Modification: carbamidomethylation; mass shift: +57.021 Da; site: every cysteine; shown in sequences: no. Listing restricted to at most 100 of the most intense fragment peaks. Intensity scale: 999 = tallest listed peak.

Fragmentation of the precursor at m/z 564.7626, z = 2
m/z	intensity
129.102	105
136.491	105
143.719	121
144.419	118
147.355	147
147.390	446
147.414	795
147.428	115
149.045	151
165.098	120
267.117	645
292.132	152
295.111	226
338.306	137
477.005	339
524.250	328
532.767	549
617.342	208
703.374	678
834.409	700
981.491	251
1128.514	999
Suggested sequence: M(+15.99)FMSSKPER, fairly confident, 90%
Modifications: oxidation on M1
Theoretical neutral mass: 1127.5104 Da
Matched intensity: 54%
Cleavages seen: 3 of 8
Source protein: Bystin (LOC113492674, A0A7E5VCQ9)
Protein's organism: Trichoplusia ni
Observed mass: 1127.511 Da
Order not fixed by the main ion series: S4-R9
Peak annotations:
* 703.37 = y6
* 834.41 = y7
* 981.49 = y8
* 295.11 = b2
* 267.12 = a2
* 532.77 = p-CH4SO++
* 1128.51 = p

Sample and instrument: Species listed for the study: Spodoptera frugiperda and Trichoplusia ni. The sample: strain: High Five; material: cells; extract: tryptic peptides, high pH reversed-phase prefractionated; method: MaxQuant Andromeda peak list, HCD FTMS. Peptides were generated by digestion with trypsin. Where isotope peaks gave a fragment's charge, it was converted to its singly charged m/z.